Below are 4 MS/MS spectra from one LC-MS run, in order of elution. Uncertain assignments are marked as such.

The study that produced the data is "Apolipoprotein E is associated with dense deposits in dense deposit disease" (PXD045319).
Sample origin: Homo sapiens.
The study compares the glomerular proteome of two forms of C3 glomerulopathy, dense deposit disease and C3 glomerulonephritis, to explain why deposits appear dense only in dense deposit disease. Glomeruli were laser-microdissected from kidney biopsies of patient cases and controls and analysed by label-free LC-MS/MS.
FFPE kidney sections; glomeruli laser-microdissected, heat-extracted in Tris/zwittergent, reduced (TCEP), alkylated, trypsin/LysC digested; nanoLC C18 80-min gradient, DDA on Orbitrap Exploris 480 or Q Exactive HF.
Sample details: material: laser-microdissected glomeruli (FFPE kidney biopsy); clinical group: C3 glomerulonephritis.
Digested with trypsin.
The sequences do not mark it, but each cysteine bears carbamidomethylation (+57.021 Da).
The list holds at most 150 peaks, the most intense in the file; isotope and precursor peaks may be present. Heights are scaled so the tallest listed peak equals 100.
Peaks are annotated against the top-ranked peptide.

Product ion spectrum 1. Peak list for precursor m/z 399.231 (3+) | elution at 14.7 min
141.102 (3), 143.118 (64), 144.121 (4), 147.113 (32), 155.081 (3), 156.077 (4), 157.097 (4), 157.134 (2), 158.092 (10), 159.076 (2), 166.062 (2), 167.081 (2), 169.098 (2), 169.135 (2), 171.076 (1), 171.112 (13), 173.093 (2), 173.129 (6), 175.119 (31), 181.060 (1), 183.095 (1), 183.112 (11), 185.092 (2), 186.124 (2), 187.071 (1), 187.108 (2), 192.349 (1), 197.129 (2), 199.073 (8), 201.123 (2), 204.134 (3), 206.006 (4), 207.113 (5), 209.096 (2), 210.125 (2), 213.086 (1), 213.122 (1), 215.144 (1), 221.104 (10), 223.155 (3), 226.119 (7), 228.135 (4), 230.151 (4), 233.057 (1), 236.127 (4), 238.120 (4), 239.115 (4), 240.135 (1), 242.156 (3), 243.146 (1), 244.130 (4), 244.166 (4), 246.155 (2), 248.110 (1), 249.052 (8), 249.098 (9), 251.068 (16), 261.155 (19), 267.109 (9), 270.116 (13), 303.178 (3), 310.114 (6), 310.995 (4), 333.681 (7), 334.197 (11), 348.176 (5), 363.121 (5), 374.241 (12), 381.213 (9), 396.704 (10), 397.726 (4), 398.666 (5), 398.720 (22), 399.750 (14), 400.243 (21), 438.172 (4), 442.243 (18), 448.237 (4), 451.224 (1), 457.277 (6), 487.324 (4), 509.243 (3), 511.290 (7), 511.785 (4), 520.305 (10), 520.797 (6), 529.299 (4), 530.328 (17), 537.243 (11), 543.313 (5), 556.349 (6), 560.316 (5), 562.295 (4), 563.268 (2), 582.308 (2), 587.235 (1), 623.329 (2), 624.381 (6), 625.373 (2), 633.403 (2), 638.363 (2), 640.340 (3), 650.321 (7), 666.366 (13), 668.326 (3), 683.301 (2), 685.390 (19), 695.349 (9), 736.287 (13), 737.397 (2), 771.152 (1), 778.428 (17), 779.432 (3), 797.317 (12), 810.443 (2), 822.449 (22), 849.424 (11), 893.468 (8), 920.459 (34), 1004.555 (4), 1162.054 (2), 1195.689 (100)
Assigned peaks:
147.113  y(1)
261.155  y(2)
374.241  y(3)
511.290  y(4)
640.340  y(5)
810.443  y(7)
520.305  y(9)²⁺
157.097  b(2)
244.130  b(3)
457.277  b(5)
556.349  b(6)
685.390  b(7)
822.449  b(8)
243.146  y(2)-H2O
511.785  y(9)-NH3²⁺
226.119  b(3)-H2O
334.197  b(7)-H2O²⁺
Candidate sequences:
1. GVSK[Methyl]AVEHINK: probable

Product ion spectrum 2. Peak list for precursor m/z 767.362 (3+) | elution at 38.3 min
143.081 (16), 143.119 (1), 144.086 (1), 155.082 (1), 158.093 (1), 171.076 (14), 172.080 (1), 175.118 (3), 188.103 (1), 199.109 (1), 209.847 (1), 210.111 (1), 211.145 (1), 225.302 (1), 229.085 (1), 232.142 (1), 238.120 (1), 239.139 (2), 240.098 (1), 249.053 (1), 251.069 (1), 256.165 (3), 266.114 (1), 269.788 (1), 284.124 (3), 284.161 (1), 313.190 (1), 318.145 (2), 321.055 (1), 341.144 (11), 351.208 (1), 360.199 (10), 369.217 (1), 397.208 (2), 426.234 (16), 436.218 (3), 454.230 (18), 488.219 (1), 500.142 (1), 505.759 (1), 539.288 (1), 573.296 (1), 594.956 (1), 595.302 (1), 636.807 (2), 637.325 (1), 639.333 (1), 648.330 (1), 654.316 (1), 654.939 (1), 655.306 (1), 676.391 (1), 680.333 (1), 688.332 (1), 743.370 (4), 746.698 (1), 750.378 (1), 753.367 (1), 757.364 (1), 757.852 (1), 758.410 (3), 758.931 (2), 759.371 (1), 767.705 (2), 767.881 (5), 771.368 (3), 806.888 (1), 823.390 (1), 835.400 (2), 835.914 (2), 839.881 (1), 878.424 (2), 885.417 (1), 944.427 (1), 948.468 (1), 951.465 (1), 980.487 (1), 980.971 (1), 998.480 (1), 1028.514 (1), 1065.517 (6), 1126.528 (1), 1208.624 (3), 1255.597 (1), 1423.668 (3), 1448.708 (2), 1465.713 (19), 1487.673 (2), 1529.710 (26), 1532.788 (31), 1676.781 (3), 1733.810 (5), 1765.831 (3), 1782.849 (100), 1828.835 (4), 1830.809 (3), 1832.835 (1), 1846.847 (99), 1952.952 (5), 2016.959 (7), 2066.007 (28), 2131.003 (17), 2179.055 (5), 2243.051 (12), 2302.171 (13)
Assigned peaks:
175.118  y(1)
232.142  y(2)
360.199  y(3)
238.120  y(4)²⁺
636.807  y(12)²⁺
680.333  y(13)²⁺
1529.710  y(15)
1676.781  y(16)
1733.810  y(17)
1846.847  y(18)
2016.959  y(20)
2243.051  y(22)
171.076  b(2)
284.124  b(3)
341.144  b(4)
454.230  b(5)
771.368  b(8)
158.093  y(1)-NH3
1255.597  y(12)-NH3
648.330  y(13)-CH4SO²⁺
1465.713  y(15)-CH4SO
1782.849  y(18)-CH4SO
1828.835  y(18)-H2O
1952.952  y(20)-CH4SO
2066.007  y(21)-CH4SO
2179.055  y(22)-CH4SO
266.114  b(3)-H2O
436.218  b(5)-H2O
143.081  a(2)
426.234  a(5)
743.370  a(8)
155.082  internal GP
284.161  internal P[Oxidation]GL
318.145  internal P[Oxidation]GF
397.208  internal P[Oxidation]P[Oxidation]GL
144.086  a(2) isotope
172.080  b(2) isotope
Candidate sequences:
1. GP[Oxidation]P[Oxidation]GLP[Oxidation]GFP[Oxidation]GSP[Oxidation]GPM[Oxidation]GIRGDQGR: possible
2. GP[Oxidation]P[Oxidation]GLP[Oxidation]GFP[Oxidation]GSP[Oxidation]GP[Oxidation]MGIRGDQGR: unlikely
The doubt is over which residue is modified.

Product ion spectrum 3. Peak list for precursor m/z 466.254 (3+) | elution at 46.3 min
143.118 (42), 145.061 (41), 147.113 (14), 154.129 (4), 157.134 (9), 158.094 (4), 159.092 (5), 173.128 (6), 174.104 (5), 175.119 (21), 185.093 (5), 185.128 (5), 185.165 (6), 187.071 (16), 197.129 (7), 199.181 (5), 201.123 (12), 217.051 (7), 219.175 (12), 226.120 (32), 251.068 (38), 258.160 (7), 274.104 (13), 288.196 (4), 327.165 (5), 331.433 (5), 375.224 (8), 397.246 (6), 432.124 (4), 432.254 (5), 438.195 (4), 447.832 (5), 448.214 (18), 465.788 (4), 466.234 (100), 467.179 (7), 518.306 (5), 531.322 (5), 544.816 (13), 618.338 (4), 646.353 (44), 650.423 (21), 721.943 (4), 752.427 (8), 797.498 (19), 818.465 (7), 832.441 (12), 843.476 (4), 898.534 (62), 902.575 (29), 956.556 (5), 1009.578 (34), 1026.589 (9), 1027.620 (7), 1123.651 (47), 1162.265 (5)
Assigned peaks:
147.113  y(1)
650.423  y(5)
797.498  y(6)
898.534  y(7)
1026.589  y(8)
1123.651  y(9)
375.224  y(9)³⁺
145.061  b(2)
274.104  b(3)
1009.578  y(8)-NH3
618.338  y(10)-NH3²⁺
646.353  y(11)-H2O²⁺
187.071  internal GE
226.120  internal PQ
327.165  internal PQT
Candidate sequences:
1. SGEPQTFTLK[Methyl]FK: likely
2. SGEPQTFTLKFK[Methyl]: unlikely
The doubt is over which residue is modified.

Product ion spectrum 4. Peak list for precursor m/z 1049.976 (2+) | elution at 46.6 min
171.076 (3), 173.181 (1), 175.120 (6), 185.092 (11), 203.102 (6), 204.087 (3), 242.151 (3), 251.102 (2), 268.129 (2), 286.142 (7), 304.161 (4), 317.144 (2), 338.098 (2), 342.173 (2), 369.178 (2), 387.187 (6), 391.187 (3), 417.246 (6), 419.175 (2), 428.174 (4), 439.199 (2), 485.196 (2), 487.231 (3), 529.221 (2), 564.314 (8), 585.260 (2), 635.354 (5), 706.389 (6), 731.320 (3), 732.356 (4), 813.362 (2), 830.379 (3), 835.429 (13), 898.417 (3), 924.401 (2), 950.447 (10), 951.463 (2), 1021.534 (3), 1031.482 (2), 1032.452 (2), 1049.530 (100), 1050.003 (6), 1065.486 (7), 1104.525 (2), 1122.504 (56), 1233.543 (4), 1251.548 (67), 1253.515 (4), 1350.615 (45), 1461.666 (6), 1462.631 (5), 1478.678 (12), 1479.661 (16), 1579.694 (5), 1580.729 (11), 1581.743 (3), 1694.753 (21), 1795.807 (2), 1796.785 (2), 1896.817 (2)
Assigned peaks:
175.120  y(1)
304.161  y(2)
417.246  y(3)
564.314  y(4)
635.354  y(5)
706.389  y(6)
835.429  y(7)
950.447  y(8)
1065.486  y(9)
1122.504  y(10)
1251.548  y(11)
1350.615  y(12)
1479.661  y(13)
1580.729  y(14)
1694.753  y(15)
898.417  y(16)²⁺
1896.817  y(17)
203.102  b(2)
1795.807  b(17)
1233.543  y(11)-H2O
1461.666  y(13)-H2O
1462.631  y(13)-NH3
185.092  b(2)-H2O
286.142  b(3)-H2O
387.187  b(4)-H2O
731.320  b(7)-H2O
830.379  b(8)-H2O
317.144  internal TTN
1581.743  y(14) isotope
Candidate sequences:
1. TTTTNTQ[Deamidated]VEGDDEAAFLER: probable
2. TTTTN[Deamidated]TQVEGDDEAAFLER: unlikely
The doubt is over which residue is modified.